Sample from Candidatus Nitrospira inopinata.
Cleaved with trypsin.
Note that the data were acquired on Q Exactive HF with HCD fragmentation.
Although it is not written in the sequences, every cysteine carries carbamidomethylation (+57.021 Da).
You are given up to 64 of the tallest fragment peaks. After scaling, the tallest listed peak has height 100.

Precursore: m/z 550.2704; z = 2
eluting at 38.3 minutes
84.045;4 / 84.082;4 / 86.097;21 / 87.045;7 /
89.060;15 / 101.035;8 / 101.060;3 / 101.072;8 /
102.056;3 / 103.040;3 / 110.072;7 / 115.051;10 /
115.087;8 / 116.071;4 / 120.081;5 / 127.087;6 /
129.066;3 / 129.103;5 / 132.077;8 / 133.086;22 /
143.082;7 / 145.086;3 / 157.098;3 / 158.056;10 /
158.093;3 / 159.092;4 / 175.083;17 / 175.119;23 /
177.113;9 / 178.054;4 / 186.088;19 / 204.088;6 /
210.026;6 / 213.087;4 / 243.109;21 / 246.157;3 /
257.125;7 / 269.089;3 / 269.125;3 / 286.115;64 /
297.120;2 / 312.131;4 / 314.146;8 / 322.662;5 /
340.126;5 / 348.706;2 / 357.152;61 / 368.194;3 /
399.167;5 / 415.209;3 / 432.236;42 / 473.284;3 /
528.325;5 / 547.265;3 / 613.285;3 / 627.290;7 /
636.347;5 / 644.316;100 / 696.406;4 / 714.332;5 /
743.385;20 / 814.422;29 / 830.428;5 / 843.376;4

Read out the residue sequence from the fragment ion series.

The 2+ precursor ion, m/z 550.2704, has neutral mass 1098.526 Da.

With water plus a proton (19.018) as the starting point, the y ladder from the C-terminus reads:
y1 175.119: +156.101 = R
y2 246.157: +71.038 = A
y3 432.236: +186.079 = W
y4 547.265: +115.029 = D
y5 644.316: +97.051 = P
y6 743.385: +99.069 = V
y7 814.422: +71.037 = A
Step from the last y ion to MH+: 285.11 = a gap (residues unknown)

b ladder as read from the N-terminus, with a proton (1.007) as the base:
b1 101.035: +100.028 = G with the terminal +43.01
b2 158.056: +57.021 = G
b3 286.115: +128.059 = Q
b4 357.152: +71.037 = A

The peptide comes out as [Carbamyl]-GGQAVPDWAR, calculated mass 1098.521 Da.

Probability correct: 0.85
Peak identities: 84.045 immonium Q-NH3; 101.035 b1; 101.072 immonium Q; 158.056 b2; 158.093 y1-NH3; 159.092 immonium W; 175.119 y1; 186.088 int. GQ; 213.087 int. PD; 246.157 y2; 257.125 int. GQA; 269.089 b3-NH3; 286.115 b3; 314.146 y5-NH3++; 322.662 y5++; 340.126 b4-NH3; 357.152 b4; 399.167 int. PDW; 415.209 y3-NH3; 432.236 y3; 547.265 y4; 627.290 y5-NH3; 644.316 y5; 743.385 y6; 814.422 y7